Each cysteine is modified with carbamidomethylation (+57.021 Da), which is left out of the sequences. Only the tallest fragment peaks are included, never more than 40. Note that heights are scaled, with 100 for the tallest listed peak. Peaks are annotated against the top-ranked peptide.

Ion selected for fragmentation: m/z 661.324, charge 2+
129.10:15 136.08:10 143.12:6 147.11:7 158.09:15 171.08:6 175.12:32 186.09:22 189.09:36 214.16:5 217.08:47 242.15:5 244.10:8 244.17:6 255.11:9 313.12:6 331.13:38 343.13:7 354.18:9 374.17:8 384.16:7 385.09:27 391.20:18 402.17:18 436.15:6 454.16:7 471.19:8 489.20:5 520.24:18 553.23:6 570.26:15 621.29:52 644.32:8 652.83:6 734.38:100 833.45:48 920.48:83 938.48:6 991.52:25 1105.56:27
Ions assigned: 175.12 is y1 | 391.20 is y3 | 520.24 is y4 | 621.29 is y5 | 734.38 is y6 | 833.45 is y7 | 920.48 is y8 | 991.52 is y9 | 1105.56 is y10 | 217.08 is b2 | 331.13 is b3 | 402.17 is b4 | 489.20 is b5 | 158.09 is y1-NH3 | 374.17 is y3-NH3 | 313.12 is b3-H2O | 384.16 is b4-H2O | 471.19 is b5-H2O | 570.26 is b6-H2O | 189.09 is a2 | 186.09 is int(NA) | 244.10 is int(EN)
Candidate peptides: {"SENASVLTETDR": "99%"}
PTMs: none; Formula: C52H88N16O24; Theoretical neutral mass: 1320.6157 Da; Source protein: Helicase-exonuclease AddAB subunit AddB (addB, A0AAW9K0A0); Location: 647-658; Protein's organism: Carnobacterium maltaromaticum

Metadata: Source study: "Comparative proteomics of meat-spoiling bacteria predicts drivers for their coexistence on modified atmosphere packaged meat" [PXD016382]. Recorded for this sample: material: bacterial cells; medium: meat simulation medium; time: exponential growth phase. The proteins underwent trypsin digestion. Acquisition: HCD on Q Exactive HF-X.